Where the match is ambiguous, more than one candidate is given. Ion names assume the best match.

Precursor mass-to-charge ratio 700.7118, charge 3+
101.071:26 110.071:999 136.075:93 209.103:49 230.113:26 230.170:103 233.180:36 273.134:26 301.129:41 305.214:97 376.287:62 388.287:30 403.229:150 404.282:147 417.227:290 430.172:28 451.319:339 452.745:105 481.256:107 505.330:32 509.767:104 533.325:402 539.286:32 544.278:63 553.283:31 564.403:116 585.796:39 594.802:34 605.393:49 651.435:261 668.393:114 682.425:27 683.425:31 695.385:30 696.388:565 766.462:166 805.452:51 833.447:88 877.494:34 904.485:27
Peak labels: y1 +K(tmtpro) = 451.319 | y2 +I = 564.403 | y3 +S = 651.435 | y4 +N(deam) = 766.462 | b1 +(tmtpro)-V = 404.282 | b2 +E = 533.325 | b3 +Y = 696.388 | b4 +H = 833.447 | b4^2+ = 417.227 | b5 +A = 904.485 | b5^2+ = 452.745 | b6^2+ +G = 481.256 | b7^2+ +G = 509.767 | b8^2+ +S = 553.283 | y5-NH3 = 877.494 | b8-H2O^2+ = 544.278 | b9-H2O^2+ = 594.802 | a1 = 376.287 | a2 = 505.330 | a3 = 668.393 | a4 = 805.452 | int HA = 209.103 | int TQ = 230.113 | int YH-CO = 273.134 | int YH = 301.129 | int EYH = 430.172 | Imm-Q = 101.071 | Imm-H = 110.071 | Imm-Y = 136.075 | whole tag = 305.214
Candidate sequences: {"(tmtpro)-VEYHAGGSTQN(deam)SIK(tmtpro)": "99%"}
Mods: a TMTpro tag on the N-terminus, deamidation on N11 and a TMTpro tag on K14
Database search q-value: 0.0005
Protein: Adenosine kinase (ADK, P55263)
Residues: 75-88
Taxon: Homo sapiens
Neutral mass: 2099.114 Da
Order not shown by the fragments: T9-Q10

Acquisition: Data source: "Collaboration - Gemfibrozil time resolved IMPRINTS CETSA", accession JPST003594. This sample is of Homo sapiens origin. Experimental condition: strain: PC3; fraction: 7. The digestion used trypsin. Spectra from Q Exactive, fragmentation method HCD.